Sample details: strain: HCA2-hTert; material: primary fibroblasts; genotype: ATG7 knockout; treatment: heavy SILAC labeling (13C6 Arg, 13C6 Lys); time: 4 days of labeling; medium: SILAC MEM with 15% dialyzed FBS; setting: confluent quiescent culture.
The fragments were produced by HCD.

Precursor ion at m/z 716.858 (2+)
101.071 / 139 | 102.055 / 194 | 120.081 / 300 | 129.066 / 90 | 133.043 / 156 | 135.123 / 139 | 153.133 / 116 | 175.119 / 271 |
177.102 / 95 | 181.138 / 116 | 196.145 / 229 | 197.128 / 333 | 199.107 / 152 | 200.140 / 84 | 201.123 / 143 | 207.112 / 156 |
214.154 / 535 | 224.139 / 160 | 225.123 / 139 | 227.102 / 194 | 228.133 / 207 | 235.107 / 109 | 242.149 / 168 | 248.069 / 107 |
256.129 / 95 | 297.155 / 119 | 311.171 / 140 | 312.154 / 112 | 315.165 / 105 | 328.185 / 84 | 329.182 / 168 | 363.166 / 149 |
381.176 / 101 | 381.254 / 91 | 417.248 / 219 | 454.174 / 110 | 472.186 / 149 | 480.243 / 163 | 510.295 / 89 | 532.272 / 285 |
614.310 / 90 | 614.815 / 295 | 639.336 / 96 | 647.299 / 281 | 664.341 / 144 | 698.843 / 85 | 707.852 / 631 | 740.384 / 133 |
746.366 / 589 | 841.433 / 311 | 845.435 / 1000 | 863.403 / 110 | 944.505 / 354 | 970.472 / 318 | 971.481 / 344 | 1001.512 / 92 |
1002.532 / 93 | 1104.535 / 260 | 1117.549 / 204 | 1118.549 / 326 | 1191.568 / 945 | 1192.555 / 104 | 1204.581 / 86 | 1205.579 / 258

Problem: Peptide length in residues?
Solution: It contains 12 residues.

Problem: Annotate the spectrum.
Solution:
y1+ +R	175.119
y3+ +IE	417.248
y4+ +D	532.272
y5+ +D	647.299
y6+ +V	746.366
y7+ +V	845.435
y8+ +V	944.505
y9+ +C[Carbamidomethyl]	1104.535
y10+ +S	1191.568
b2+ +QL	242.149
b3+ +S	329.182
b2-H2O+	224.139
b2-NH3+	225.123
b3-H2O+	311.171
b3-NH3+	312.154
b4-NH3+	472.186
a1+	101.071
a2+	214.154
prec-H2O++	707.852
int(LS)	201.123
int(SC[Carbamidomethyl])	248.069
imm. E	102.055
imm. C(cam)	133.043

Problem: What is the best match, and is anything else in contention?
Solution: QLSC[Carbamidomethyl]VVVDDIER (0.99)

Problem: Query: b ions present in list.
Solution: b2 and b3.